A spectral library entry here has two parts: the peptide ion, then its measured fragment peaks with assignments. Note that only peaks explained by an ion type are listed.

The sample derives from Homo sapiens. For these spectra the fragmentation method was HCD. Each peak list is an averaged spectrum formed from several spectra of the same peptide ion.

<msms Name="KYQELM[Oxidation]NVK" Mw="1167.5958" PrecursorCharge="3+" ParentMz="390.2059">
<mz_array>129.101 130.085 136.074 147.111 246.181 292.165 343.198 360.224 361.150 402.213 403.196 420.223 443.261 490.236 507.258 508.255 549.264</mz_array>
<intensity_array>100 34 43 52 47 25 14 21 17 16 21 22 54 18 57 13 13</intensity_array>
<annotation>"y1-H2O" "y1-NH3" "imm. Y" "y1" "y2" "b2" "y3-NH3" "y3" "int. M[Oxidation]NV" "b3-H2O" "b3-NH3" "b3" "y4-CH4SO" "y4-NH3" "y4" "y4 isotope" "b4"</annotation>
</msms>
Estimated confidence: 0.99

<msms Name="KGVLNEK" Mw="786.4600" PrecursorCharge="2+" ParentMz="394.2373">
<mz_array>101.107 102.055 129.102 130.086 147.113 169.097 258.145 268.166 270.182 276.156 357.177 373.172 385.724 390.198 398.276 486.257 495.292 503.283 602.351 642.350 659.373</mz_array>
<intensity_array>3 15 100 31 37 6 22 14 8 19 3 14 21 29 4 3 5 24 12 4 71</intensity_array>
<annotation>"a1" "imm. E" "y1-H2O" "y1-NH3" "y1" "b2-NH3" "y2-H2O" "b3-NH3" "int. GVL" "y2" "int. LNE" "y3-NH3" "p-NH3++" "y3" "b4" "y4-NH3" "b5-NH3" "y4" "y5" "y6-NH3" "y6"</annotation>
</msms>
Estimated confidence: 0.99